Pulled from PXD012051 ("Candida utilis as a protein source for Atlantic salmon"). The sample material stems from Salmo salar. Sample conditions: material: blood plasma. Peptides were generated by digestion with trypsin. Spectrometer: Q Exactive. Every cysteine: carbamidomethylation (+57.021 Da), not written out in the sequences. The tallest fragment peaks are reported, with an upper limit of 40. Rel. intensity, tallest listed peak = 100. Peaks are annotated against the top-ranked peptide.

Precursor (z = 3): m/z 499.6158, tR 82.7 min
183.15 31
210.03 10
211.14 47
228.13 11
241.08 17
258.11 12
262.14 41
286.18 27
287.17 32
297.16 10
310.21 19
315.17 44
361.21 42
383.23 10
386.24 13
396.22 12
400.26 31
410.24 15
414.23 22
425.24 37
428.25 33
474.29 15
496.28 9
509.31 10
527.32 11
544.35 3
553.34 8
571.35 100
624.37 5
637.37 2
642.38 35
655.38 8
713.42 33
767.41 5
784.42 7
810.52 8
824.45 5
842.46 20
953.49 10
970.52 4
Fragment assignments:
| m/z | ion |
|---|---|
| 571.35 | y5 |
| 211.14 | internal PL |
| 315.17 | b4 |
| 361.21 | y3 |
| 262.14 | y2 |
| 425.24 | internal PLVD |
| 642.38 | y6 |
| 428.25 | b5 |
| 713.42 | y7 |
| 287.17 | a4 |
| 183.15 | internal PL-CO |
| 400.26 | a5 |
| 286.18 | y5++ |
| 842.46 | y8 |
| 310.21 | internal PLV |
| 410.24 | b5-H2O |
| 474.29 | y4 |
| 258.11 | internal QE |
| 228.13 | internal VQ |
| 527.32 | b6 |
| 509.31 | b6-H2O |
| 297.16 | b4-H2O |
| 953.49 | y9-NH3 |
| 553.34 | y5-H2O |
| 655.38 | b7 |
| 784.42 | b8 |
| 624.37 | y6-H2O |
| 824.45 | y8-H2O |
| 970.52 | y9 |
| 637.37 | b7-H2O |
Likeliest peptide: IGSGLVQEAAPLVDK
Certainty: very strong
Precursor mass error: +0.6 ppm; Share of listed intensity explained: 87%; Bond coverage: 10 of 14; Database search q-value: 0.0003; Precursor neutral mass: 1495.826 Da; Residues whose order the peaks leave open: I1-G4, D14-K15